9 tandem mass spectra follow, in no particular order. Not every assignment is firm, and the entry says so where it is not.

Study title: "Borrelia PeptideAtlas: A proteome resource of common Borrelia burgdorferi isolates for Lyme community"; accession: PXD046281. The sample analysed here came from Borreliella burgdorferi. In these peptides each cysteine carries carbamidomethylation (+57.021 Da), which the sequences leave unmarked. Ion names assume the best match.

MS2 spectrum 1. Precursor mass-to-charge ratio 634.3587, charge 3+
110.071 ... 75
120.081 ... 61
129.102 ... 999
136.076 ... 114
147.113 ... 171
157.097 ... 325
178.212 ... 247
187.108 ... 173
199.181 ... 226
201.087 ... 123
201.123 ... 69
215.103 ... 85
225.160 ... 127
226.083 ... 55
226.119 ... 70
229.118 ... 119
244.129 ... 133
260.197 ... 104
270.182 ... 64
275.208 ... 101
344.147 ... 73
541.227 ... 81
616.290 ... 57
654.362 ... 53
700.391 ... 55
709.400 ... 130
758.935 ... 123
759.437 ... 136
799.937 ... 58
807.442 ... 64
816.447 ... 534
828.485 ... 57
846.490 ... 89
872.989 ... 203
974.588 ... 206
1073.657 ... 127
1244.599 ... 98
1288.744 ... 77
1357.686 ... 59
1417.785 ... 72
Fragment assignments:
| m/z | ion |
|---|---|
| 129.10 | y1-H2O |
| 147.11 | y1 |
| 260.20 | y2 |
| 344.15 | DVE internal |
| 700.39 | y12-H2O++ |
| 709.40 | y12++ |
| 758.94 | y13++ |
| 759.44 | y13++ 13C |
| 807.44 | y14-H2O++ |
| 816.45 | y14++ |
| 828.49 | y7-H2O |
| 846.49 | y7 |
| 872.99 | y15++ |
| 974.59 | y8 |
| 1073.66 | y9 |
| 1288.74 | y11 |
| 1417.79 | y12 |
Likeliest peptide: (ac)-LIDVENTVKETLDKIK as its M+1 isotope - 0.99
Modifications: acetylation on the N-terminus
Elemental formula: C84H146N20O29
Residues the ladder does not order: N6-T7, E10-K14

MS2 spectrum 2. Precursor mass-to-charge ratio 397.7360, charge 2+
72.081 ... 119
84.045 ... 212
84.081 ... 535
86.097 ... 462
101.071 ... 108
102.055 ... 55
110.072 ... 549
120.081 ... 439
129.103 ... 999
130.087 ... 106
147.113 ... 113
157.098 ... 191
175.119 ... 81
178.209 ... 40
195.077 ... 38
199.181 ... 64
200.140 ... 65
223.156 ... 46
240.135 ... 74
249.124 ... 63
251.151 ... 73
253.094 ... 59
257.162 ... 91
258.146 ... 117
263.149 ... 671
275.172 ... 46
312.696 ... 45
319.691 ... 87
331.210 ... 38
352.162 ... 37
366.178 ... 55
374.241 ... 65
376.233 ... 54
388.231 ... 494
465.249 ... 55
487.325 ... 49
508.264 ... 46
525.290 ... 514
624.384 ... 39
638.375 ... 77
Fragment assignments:
| m/z | ion |
|---|---|
| 72.08 | immonium V |
| 86.10 | immonium L/I |
| 110.07 | immonium H |
| 129.10 | GV-CO internal |
| 157.10 | GV internal |
| 175.12 | y1 |
| 223.16 | IH-CO internal |
| 251.15 | IH internal |
| 257.16 | y2-NH3 |
| 263.15 | y5++ |
| 319.69 | y6++ |
| 331.21 | y3 |
| 388.23 | y4 |
| 508.26 | y5-NH3 |
| 525.29 | y5 |
| 638.38 | y6 |
Likeliest peptide: (ac)-LIHGGVR as its M+1 isotope - 0.90
Modifications: acetylation on the N-terminus
Elemental formula: C35H60N12O9
Residues the ladder does not order: G5-V6

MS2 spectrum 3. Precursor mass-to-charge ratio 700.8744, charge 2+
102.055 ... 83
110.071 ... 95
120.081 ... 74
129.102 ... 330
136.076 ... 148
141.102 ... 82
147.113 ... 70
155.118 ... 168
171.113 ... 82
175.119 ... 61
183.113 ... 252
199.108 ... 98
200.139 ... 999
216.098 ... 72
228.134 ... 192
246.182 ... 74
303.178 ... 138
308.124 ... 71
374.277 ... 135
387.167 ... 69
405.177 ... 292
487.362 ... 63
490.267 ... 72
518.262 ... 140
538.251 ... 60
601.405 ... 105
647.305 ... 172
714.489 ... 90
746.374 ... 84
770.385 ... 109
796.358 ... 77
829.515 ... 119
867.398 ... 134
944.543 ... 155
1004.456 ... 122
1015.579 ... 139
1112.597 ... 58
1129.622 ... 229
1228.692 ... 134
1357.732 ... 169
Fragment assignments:
| m/z | ion |
|---|---|
| 102.06 | immonium E |
| 129.10 | y1-H2O |
| 147.11 | y1 |
| 246.18 | y2 |
| 374.28 | y3 |
| 487.36 | y4 |
| 601.41 | y5 |
| 714.49 | y6 |
| 829.52 | y7 |
| 944.54 | y8 |
| 1015.58 | y9 |
| 1112.60 | y10-NH3 |
| 1129.62 | y10 |
| 1228.69 | y11 |
Likeliest peptide: (ac)-EVNADDLNIKVK as its M+1 isotope - 0.99
Modifications: acetylation on the N-terminus
Elemental formula: C60H102N16O22
Residues the ladder does not order: none

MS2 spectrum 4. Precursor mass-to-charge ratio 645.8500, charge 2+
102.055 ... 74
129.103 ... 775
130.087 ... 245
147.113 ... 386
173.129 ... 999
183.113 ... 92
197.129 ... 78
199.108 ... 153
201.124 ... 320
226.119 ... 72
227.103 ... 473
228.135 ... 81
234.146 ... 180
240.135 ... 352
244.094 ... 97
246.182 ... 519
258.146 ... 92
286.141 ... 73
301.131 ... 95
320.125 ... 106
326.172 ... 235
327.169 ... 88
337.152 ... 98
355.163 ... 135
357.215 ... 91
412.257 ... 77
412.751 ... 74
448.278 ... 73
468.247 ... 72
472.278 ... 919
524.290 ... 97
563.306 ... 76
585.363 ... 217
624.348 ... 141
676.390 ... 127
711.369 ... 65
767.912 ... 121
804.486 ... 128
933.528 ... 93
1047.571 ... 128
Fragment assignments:
| m/z | ion |
|---|---|
| 102.06 | a1 |
| 129.10 | y1-H2O |
| 130.09 | y1-NH3 |
| 147.11 | y1 |
| 234.15 | y2 |
| 448.28 | y4 |
| 524.29 | y9++ |
| 563.31 | y5 |
| 676.39 | y6 |
| 804.49 | y7 |
| 933.53 | y8 |
| 1047.57 | y9 |
Likeliest peptide: (ac)-SINEKLDTLSK as its M+1 isotope - 0.90
Modifications: acetylation on the N-terminus
Elemental formula: C55H96N14O21
Residues the ladder does not order: S1-I2, T8-L9

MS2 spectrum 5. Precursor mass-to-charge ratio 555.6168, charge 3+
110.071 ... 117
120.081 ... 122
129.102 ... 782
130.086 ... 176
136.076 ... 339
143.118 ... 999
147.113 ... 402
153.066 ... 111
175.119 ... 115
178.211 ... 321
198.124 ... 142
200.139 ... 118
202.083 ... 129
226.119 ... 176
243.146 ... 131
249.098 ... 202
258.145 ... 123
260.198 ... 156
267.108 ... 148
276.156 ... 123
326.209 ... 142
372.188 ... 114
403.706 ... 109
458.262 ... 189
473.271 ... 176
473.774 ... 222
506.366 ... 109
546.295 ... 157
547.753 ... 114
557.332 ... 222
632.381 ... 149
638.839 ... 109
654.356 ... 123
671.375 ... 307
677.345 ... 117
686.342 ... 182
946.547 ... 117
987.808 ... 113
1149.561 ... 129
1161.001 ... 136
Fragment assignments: none made
Likeliest peptide: unassigned

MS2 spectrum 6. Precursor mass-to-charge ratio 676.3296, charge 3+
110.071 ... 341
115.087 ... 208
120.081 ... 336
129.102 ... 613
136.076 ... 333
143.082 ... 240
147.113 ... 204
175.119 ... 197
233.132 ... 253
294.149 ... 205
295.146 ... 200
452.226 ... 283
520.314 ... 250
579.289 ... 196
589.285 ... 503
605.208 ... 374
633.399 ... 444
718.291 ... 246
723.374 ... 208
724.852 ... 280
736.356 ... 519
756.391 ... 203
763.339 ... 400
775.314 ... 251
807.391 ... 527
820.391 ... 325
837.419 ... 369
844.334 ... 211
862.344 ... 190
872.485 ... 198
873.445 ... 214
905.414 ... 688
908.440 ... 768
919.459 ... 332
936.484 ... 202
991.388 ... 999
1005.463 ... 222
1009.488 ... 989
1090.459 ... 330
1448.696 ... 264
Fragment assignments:
| m/z | ion |
|---|---|
| 110.07 | immonium H |
| 120.08 | immonium F |
| 136.08 | immonium Y |
| 175.12 | y1 |
| 295.15 | y4++ |
| 452.23 | y3 |
| 589.29 | y4 |
| 724.85 | y12++ |
| 736.36 | y5 |
| 807.39 | y6 |
| 908.44 | y7 |
| 1009.49 | y8 |
| 1448.70 | y12 |
Likeliest peptide: (ac)-VLGHEPNDITTAFHYNR as its M+1 isotope - 0.90
Modifications: acetylation on the N-terminus
Elemental formula: C90H132N26O28
Residues the ladder does not order: V1-E5, P6-I9, Y15-N16

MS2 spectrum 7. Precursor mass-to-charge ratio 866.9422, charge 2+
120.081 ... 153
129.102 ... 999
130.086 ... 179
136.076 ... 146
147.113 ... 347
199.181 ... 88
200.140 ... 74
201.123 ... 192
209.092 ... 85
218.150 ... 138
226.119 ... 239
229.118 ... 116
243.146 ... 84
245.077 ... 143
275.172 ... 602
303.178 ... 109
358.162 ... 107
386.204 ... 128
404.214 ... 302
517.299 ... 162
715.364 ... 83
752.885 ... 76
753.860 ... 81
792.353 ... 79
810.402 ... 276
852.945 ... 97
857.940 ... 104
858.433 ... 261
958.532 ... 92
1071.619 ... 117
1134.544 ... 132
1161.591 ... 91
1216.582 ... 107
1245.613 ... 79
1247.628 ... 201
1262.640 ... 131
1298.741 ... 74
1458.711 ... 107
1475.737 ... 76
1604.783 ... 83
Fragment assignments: none made
Likeliest peptide: no peptide assigned

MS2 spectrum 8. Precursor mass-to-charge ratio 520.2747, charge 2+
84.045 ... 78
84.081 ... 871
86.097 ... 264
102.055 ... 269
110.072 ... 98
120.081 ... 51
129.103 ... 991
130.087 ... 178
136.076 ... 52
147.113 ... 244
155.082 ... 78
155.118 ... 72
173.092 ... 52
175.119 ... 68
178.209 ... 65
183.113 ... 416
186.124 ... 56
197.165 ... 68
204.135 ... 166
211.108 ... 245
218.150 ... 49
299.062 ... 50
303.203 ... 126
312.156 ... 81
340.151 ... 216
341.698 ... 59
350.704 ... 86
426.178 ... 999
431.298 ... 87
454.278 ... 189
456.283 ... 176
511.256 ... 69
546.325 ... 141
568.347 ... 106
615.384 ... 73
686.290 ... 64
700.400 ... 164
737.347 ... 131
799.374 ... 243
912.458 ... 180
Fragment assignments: none made
Likeliest peptide: no reliable match

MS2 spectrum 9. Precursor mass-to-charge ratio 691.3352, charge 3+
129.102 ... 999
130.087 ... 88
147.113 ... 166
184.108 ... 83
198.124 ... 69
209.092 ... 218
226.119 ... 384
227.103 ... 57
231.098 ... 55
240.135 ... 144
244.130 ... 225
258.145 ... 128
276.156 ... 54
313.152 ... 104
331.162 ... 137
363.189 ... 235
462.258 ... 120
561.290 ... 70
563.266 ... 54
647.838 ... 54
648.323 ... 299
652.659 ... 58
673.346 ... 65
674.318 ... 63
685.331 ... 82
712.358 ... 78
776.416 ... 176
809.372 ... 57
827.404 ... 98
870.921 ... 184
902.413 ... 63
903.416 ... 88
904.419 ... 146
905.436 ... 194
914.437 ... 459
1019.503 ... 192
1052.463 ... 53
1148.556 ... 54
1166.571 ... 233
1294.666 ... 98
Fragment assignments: none made
Likeliest peptide: unknown